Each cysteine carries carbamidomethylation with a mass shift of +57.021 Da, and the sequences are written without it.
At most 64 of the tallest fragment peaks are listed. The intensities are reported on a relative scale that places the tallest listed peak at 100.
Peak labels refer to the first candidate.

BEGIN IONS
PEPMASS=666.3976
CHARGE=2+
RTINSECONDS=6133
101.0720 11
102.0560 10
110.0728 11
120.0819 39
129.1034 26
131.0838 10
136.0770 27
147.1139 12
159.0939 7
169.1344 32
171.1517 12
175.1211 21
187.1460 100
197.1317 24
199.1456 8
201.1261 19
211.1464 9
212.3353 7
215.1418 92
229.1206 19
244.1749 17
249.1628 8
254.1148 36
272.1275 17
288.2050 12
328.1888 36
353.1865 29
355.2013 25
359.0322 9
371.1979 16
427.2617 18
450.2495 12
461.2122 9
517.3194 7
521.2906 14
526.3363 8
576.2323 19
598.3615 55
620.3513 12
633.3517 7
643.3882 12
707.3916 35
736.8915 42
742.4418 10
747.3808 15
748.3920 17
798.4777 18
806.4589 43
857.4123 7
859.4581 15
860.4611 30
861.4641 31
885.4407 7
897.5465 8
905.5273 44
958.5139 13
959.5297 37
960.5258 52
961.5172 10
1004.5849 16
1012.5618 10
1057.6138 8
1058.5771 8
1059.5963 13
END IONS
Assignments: 175.1211 [y1], 450.2495 [y4], 521.2906 [y5], 620.3513 [y6], 707.3916 [y7], 806.4589 [y8], 905.5273 [y9], 1004.5849 [y10], 229.1206 [b2], 328.1888 [b3], 427.2617 [b4], 526.3363 [b5], 201.1261 [a2], 120.0819 [immonium F]
Potential peptides: {"LDVVVVSVAGAFR": "99%"}
Modified residues: none
Molecular formula: C61H102N16O17
Theoretical neutral mass: 1330.7609 Da
Intensity explained: 25%
Bond coverage: 9 of 12
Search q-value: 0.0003
From protein: Atlastin-3 (ATL3, Q6DD88)
Protein positions: 58-70
Measured neutral mass: 1330.781 Da
Peptide ends: one end was not made by the enzyme
Order not shown by the fragments: L1-D2, G10-F12

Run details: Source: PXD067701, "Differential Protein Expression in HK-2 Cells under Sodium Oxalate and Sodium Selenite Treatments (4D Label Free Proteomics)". Species sampled: Homo sapiens. Experimental condition: strain: HK-2; material: cells. The proteins were cleaved with trypsin. Instrument = Q Exactive; fragmentation = HCD.